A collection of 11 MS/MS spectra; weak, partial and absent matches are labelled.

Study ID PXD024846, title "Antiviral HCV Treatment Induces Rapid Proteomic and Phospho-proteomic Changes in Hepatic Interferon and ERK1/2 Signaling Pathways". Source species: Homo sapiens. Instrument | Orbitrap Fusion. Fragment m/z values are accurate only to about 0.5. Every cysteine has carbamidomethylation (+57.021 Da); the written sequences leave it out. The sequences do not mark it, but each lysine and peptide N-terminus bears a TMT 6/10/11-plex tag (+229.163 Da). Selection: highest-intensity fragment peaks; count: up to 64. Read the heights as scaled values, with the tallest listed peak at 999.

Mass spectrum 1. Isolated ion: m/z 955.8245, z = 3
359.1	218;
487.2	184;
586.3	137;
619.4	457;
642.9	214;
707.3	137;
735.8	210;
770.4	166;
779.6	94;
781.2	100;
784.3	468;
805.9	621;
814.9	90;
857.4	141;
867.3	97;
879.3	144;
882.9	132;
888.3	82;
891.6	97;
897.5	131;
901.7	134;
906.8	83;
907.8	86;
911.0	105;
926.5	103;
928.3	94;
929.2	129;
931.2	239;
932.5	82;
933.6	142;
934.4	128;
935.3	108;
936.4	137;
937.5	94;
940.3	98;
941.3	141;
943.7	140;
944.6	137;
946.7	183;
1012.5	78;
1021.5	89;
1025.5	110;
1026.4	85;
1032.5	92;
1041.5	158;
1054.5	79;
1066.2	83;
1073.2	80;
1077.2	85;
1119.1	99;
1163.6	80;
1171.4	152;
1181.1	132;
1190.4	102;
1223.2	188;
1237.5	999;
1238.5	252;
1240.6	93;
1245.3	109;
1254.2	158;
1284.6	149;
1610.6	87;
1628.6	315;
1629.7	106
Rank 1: unidentified

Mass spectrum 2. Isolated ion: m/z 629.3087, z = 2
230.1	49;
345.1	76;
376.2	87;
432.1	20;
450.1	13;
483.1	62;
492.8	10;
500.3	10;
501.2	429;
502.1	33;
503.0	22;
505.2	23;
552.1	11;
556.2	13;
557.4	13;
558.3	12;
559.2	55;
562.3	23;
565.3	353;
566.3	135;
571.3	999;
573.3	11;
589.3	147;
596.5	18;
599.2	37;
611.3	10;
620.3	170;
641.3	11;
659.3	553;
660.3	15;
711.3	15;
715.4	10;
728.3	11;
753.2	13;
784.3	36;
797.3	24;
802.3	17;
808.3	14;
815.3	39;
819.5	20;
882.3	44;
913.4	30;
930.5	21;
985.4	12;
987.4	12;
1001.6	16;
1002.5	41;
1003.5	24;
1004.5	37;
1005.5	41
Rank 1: DSS(ph)PGEK (0.98)
Monoisotopic mass: 1256.6055 Da; Intensity explained: 67%; Backbone bonds with an ion: 5 of 6
Ion assignments: y1 376.2, y2 505.2, y3 562.3, y4 659.3, y6 913.4, b1 345.1, b3 599.2, b6 882.3, y5-H3PO4 728.3, y6-H3PO4 815.3, b3-H3PO4 501.2, b6-H3PO4 784.3, a3 571.3, prec-H2O++ 620.3, b3-H3PO4 isotope 502.1, y4 isotope 660.3

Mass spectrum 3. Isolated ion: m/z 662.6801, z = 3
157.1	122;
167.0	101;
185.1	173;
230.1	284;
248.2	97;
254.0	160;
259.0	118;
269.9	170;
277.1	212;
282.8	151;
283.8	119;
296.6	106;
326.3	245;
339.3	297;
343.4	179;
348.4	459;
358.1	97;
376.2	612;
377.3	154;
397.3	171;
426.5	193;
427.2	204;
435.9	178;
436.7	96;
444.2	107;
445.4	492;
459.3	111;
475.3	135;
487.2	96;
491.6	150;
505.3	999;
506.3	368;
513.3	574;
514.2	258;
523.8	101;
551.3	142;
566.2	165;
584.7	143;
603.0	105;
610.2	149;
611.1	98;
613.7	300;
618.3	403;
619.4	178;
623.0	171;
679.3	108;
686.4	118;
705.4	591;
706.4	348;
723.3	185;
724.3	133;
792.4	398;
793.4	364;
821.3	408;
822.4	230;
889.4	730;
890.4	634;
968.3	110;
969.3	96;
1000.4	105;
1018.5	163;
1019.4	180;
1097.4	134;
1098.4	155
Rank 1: ITS(ph)PLM(ox)EPSSIEK (0.98)
Monoisotopic mass: 1985.0198 Da; Intensity explained: 48%; Backbone bonds with an ion: 9 of 12
Ion assignments: y1 376.2, y2 505.3, y3 618.3, y4 705.4, y5 792.4, y6 889.4, y6++ 445.4, y7 1018.5, b2 444.2, b5 821.3, b6 968.3, b7 1097.4, y7-H2O 1000.4, b3-H3PO4 513.3, b6-H3PO4++ 435.9, y1 isotope 377.3, y2 isotope 506.3, b3-H3PO4 isotope 514.2, y3 isotope 619.4, y4 isotope 706.4

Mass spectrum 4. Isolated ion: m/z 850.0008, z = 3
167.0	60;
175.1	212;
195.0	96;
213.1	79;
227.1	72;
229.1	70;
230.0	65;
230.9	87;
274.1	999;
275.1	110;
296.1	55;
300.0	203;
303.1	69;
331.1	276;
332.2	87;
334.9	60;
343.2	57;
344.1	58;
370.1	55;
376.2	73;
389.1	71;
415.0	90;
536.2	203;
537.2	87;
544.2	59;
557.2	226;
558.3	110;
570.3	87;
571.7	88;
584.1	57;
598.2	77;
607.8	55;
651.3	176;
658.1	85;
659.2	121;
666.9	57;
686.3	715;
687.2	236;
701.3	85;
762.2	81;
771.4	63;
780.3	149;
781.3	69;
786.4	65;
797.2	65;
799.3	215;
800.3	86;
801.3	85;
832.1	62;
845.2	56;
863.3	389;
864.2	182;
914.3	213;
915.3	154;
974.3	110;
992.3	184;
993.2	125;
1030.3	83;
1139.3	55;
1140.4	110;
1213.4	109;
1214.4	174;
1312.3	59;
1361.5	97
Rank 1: TPEELDDS(ph)DFET(ph)EDFDVR (0.99)
Monoisotopic mass: 2546.9818 Da; Intensity explained: 66%; Backbone bonds with an ion: 11 of 17
Ion assignments: y1 175.1, y2 274.1, y3 389.1, y3++ 195.0, y4 536.2, y5 651.3, y6 780.3, b1 331.1, b3 557.2, b4 686.3, b5 799.3, b6 914.3, y6-H2O 762.2, y7-H3PO4 863.3, y8-H3PO4 992.3, y9-H3PO4 1139.3, y9-H3PO4++ 570.3, b9-H3PO4 1213.4, a1 303.1, a5 771.4, y4 isotope 537.2, b3 isotope 558.3, b4 isotope 687.2, y6 isotope 781.3, b5 isotope 800.3, y7-H3PO4 isotope 864.2, b6 isotope 915.3, y8-H3PO4 isotope 993.2

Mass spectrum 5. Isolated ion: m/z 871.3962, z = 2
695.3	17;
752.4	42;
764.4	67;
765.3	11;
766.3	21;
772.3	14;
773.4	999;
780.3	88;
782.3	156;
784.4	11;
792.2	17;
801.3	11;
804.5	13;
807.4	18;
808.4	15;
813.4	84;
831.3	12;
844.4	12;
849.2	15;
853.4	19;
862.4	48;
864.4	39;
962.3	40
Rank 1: no reliable match

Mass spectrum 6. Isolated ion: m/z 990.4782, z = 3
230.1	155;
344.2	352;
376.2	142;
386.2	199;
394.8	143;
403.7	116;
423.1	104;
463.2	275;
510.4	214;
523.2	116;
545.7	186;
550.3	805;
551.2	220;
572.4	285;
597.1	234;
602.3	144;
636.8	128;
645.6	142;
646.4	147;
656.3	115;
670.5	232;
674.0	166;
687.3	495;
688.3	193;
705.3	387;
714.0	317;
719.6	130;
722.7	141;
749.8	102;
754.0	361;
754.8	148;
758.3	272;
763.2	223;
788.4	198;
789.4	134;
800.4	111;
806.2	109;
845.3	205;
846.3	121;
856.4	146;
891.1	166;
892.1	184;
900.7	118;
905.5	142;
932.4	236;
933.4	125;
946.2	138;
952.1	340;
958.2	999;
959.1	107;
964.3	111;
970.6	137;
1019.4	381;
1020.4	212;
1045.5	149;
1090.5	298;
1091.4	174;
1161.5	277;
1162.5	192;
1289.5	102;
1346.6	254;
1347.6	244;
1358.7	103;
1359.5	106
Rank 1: RFS(ph)ADEQFFSVGQAASSSAHSSK (0.85); RFSADEQFFS(ph)VGQAASSSAHSSK (0.15)
Monoisotopic mass: 2968.4122 Da; Intensity explained: 67%; Backbone bonds with an ion: 14 of 22
Ion assignments, assuming the first: y1 376.2, y2 463.2, y3 550.3, y4 687.3, y4++ 344.2, y5 758.3, y6 845.3, y7 932.4, y8 1019.4, y8++ 510.4, y9 1090.5, y9++ 545.7, y10 1161.5, y11 1289.5, y12 1346.6, y12++ 674.0, b1 386.2, b7++ 572.4, b3-H3PO4 602.3, b5-H3PO4 788.4, b5-H3PO4++ 394.8, b7-H3PO4 1045.5, b7-H3PO4++ 523.2, b9-H3PO4++ 670.5, b10-H3PO4++ 714.0, b16-H3PO4++ 970.6, y11++ or b8++ 645.6, prec-H3PO4+++ 958.2, y3 isotope 551.2, y4 isotope 688.3, y6 isotope 846.3, y7 isotope 933.4, y8 isotope 1020.4, y9 isotope 1091.4, y10 isotope 1162.5, y12 isotope 1347.6

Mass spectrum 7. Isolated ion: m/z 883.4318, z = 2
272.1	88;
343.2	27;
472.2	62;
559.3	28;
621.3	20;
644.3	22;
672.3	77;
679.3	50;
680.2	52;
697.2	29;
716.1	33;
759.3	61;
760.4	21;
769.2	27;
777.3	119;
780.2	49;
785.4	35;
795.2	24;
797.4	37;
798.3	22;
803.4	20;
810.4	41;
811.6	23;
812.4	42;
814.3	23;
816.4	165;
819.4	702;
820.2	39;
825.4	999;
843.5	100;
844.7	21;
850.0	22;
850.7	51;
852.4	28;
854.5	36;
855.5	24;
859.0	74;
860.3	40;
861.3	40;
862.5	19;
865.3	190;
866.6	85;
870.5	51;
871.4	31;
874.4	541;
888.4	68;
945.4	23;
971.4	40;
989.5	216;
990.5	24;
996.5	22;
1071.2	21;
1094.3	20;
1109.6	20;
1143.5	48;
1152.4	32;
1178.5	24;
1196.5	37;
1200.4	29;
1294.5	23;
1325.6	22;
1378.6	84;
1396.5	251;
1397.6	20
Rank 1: LESLSETPGPSS(ph)PR (0.85); LESLSETPGPS(ph)SPR (0.10)
Monoisotopic mass: 1764.8498 Da; Intensity explained: 37%; Backbone bonds with an ion: 9 of 13
Ion assignments, assuming the first: y2 272.1, y6 680.2, y7 777.3, y10 1094.3, y12 1294.5, b1 343.2, b2 472.2, b3 559.3, b4 672.3, b6 888.4, b7 989.5, b9 1143.5, y7-H3PO4 679.3, y8-H2O 860.3, y10-H3PO4 996.5, y11-H3PO4 1109.6, y12-H3PO4 1196.5, y13-H3PO4 1325.6, b6-H2O 870.5, b7-H2O 971.4, b12-H3PO4 1396.5, a4 644.3, prec-H2O++ 874.4, b7 isotope 990.5, b12-H3PO4 isotope 1397.6

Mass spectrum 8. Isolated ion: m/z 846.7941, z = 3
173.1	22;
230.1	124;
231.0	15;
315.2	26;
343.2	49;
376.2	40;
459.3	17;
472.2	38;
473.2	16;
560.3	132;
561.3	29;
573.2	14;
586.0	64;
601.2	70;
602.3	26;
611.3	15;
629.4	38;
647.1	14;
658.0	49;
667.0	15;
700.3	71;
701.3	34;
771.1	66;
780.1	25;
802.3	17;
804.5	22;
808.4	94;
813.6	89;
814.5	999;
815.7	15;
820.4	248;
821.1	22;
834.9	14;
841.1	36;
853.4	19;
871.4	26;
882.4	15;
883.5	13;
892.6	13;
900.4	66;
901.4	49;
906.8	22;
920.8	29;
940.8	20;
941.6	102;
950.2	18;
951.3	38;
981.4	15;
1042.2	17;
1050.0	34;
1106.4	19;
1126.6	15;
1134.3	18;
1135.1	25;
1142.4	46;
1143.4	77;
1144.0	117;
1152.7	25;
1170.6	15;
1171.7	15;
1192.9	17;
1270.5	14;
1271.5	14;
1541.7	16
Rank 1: IEEVLSPEGSPSKS(ph)PSK (0.85); IEEVLSPEGSPS(ph)KSPSK (0.05)
Monoisotopic mass: 2537.3598 Da; Intensity explained: 63%; Backbone bonds with an ion: 10 of 16
Ion assignments, assuming the first: y1 376.2, y3 560.3, y10 1541.7, y11++ 820.4, b1 343.2, b2 472.2, b3 601.2, b4 700.3, b5 813.6, b6 900.4, b8 1126.6, y7-H3PO4++ 586.0, y9-H3PO4++ 658.0, y13-H3PO4++ 871.4, y14-H3PO4++ 920.8, y16-H3PO4++ 1050.0, prec-H3PO4+++ 814.5, b2 isotope 473.2, y3 isotope 561.3, b3 isotope 602.3, b4 isotope 701.3, b6 isotope 901.4

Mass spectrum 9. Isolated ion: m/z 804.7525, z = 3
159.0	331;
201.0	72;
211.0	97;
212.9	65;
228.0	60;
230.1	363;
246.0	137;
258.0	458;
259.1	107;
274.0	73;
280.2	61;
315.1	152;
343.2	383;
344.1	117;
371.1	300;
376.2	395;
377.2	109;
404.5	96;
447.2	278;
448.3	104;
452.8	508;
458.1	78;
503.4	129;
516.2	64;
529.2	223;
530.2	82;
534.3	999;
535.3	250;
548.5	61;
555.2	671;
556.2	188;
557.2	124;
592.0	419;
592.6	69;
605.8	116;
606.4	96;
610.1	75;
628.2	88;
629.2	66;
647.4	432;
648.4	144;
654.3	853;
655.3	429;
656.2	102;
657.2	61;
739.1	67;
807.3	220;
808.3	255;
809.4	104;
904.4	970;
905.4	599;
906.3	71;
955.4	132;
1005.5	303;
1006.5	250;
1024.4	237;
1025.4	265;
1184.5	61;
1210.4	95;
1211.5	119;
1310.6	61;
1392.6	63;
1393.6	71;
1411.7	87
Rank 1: IPDVPGFS(ph)WVTPCISAK (0.98)
Monoisotopic mass: 2411.2366 Da; Intensity explained: 65%; Backbone bonds with an ion: 12 of 16
Ion assignments: y1 376.2, y2 447.2, y3 534.3, y4 647.4, y5 807.3, y6 904.4, y6++ 452.8, y7 1005.5, y7++ 503.4, b1 343.2, b3 555.2, b4 654.3, b6 808.3, b7 955.4, y3-H2O 516.2, b8-H3PO4 1024.4, b9-H3PO4++ 605.8, immonium W 159.0, y1 isotope 377.2, y2 isotope 448.3, y3 isotope 535.3, b3 isotope 556.2, y4 isotope 648.4, b4 isotope 655.3, b6 isotope 809.4, y6 isotope 905.4

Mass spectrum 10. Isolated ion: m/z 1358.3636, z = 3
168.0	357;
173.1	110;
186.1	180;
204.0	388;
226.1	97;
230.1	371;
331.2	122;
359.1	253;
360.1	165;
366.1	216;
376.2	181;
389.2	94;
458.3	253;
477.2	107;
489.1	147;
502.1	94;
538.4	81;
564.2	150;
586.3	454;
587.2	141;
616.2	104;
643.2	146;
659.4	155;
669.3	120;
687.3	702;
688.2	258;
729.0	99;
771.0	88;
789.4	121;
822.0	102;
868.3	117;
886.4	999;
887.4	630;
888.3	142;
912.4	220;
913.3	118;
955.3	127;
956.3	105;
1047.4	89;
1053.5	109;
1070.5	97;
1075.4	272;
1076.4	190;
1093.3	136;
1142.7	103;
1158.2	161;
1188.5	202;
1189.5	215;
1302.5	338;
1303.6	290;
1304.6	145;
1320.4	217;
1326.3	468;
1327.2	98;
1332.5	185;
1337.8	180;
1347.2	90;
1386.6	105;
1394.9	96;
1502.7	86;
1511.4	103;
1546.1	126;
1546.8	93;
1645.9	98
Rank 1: EVQTPQYLNPFDEPEAFVTIKDS(ph)PPQSTK (0.99)
Monoisotopic mass: 4072.0691 Da; Intensity explained: 56%; Backbone bonds with an ion: 16 of 28
Ion assignments: y1 376.2, y2 477.2, y3 564.2, y5 789.4, y6 886.4, y7 1053.5, y19++ 1337.8, y20++ 1386.6, b1 359.1, b2 458.3, b3 586.3, b4 687.3, b6 912.4, b7 1075.4, b7++ 538.4, b8 1188.5, b9 1302.5, b11 1546.8, y8-H3PO4 1070.5, y10-H3PO4++ 771.0, b4-H2O 669.3, a1 331.2, y16-H3PO4++ or y15++ 1093.3, b3 isotope 587.2, b4 isotope 688.2, y6 isotope 887.4, b6 isotope 913.3, b7 isotope 1076.4, b9 isotope 1303.6

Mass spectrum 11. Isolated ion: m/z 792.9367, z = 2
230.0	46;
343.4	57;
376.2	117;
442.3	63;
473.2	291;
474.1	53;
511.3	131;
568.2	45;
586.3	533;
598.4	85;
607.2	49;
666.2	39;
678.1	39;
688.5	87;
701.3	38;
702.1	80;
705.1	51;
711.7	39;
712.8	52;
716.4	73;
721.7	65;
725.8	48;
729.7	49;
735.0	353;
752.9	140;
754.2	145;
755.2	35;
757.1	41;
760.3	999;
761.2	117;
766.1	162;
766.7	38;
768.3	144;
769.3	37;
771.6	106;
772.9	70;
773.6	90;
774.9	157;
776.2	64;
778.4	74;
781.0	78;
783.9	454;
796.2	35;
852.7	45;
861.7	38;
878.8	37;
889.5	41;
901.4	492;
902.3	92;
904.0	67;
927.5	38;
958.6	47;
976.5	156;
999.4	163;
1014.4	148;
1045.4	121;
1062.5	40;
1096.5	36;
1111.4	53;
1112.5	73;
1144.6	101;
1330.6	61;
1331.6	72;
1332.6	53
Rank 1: LVS(ph)STSDLPK (0.95)
Monoisotopic mass: 1583.8577 Da; Intensity explained: 44%; Backbone bonds with an ion: 7 of 9
Ion assignments: y1 376.2, y2 473.2, y3 586.3, y4 701.3, y6 889.5, y7 976.5, b2 442.3, b7 999.4, b8 1112.5, y7-H2O 958.6, y8-H3PO4 1045.4, y9-H3PO4 1144.6, b3-H3PO4 511.3, b4-H3PO4 598.4, b7-H3PO4 901.4, b8-H3PO4 1014.4, b9-H3PO4 1111.4, prec-H2O++ 783.9, y2 isotope 474.1, b7-H3PO4 isotope 902.3